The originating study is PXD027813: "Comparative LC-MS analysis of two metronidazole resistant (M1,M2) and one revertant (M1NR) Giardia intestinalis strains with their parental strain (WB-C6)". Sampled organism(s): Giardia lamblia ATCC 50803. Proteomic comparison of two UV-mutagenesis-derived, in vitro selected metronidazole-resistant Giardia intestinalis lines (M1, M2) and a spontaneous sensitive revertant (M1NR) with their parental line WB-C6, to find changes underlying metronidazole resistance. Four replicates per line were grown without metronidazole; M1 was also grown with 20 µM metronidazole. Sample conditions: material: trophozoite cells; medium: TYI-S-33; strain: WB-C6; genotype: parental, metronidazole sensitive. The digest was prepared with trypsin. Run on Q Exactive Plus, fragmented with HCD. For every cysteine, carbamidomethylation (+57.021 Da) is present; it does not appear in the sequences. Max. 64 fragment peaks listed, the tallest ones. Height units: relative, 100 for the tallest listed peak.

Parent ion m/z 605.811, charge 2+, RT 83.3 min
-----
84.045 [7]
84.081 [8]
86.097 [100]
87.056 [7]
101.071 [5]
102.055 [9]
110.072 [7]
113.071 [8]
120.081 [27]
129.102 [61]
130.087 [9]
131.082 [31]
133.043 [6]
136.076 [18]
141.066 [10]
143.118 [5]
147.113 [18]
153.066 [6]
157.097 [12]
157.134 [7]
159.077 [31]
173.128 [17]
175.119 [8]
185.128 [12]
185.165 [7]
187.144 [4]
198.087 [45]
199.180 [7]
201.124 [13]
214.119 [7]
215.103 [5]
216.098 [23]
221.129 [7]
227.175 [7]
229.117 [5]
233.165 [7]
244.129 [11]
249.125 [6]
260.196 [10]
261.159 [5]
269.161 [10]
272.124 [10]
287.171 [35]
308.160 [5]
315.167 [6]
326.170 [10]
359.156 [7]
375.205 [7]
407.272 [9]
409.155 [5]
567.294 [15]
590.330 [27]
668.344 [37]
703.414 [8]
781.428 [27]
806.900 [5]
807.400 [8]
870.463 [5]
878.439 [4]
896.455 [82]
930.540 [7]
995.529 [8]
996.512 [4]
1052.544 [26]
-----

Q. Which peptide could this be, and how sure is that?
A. ASGVDLTCFLK, 0.99

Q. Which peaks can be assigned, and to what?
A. [(147.113, "y1"), (260.196, "y2"), (567.294, "y4"), (668.344, "y5"), (781.428, "y6"), (896.455, "y7"), (995.529, "y8"), (1052.544, "y9"), (159.077, "b2"), (216.098, "b3"), (315.167, "b4"), (129.102, "y1-H2O"), (130.087, "y1-NH3"), (878.439, "y7-H2O"), (141.066, "b2-H2O"), (198.087, "b3-H2O"), (131.082, "a2"), (287.171, "a4"), (157.097, "internal-GV"), (201.124, "internal-DL-CO"), (215.103, "internal-VD"), (229.117, "internal-DL"), (233.165, "internal-FL-CO"), (244.129, "internal-SGV"), (261.159, "internal-FL"), (272.124, "internal-GVD"), (359.156, "internal-SGVD"), (409.155, "internal-TCF"), (84.081, "imm. K-NH3"), (86.097, "imm. L/I"), (120.081, "imm. F"), (133.043, "imm. C(cam)")]

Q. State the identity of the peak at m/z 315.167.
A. The signal at m/z 315.167 corresponds to b4, namely the first 4 residues (ASGV), charge 1+.

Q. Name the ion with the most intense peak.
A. m/z 86.097: imm. L/I, the immonium ion of leucine or isoleucine.

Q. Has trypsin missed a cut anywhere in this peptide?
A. Count: 0.